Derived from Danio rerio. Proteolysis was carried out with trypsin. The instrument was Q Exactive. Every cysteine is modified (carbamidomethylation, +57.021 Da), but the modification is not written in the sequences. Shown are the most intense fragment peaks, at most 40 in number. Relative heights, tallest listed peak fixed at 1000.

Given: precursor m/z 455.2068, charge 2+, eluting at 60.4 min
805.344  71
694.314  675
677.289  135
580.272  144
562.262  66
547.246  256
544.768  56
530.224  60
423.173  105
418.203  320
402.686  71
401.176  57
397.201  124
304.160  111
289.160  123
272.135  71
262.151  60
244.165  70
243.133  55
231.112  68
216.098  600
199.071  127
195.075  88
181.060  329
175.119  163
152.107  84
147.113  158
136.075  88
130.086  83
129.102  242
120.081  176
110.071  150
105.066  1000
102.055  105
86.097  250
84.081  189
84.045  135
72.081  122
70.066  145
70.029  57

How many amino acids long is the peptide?
Number of residues: 7.

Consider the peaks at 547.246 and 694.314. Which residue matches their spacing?
Measured gap 147.068 versus residue mass 147.068: a match to phenylalanine (F).

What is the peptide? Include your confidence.
#1 SQFEERN (99%)

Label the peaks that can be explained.
289.160 → y2
418.203 → y3
547.246 → y4
694.314 → y5
216.098 → b2
272.135 → y2-NH3
401.176 → y3-NH3
530.224 → y4-NH3
677.289 → y5-NH3
805.344 → y6-NH3
402.686 → y6-H2O^2
199.071 → b2-NH3
562.262 → int. FEER
84.045 → Imm-E-H2O
102.055 → Imm-E
120.081 → Imm-F

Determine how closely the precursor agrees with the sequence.
Calc. m/z 455.2067, error +0.3 ppm.

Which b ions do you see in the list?
b2.

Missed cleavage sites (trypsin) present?
1, after R6.

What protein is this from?
Protein dpy-30 homolog (dpy30, B8JMZ3), residues 100 to 106.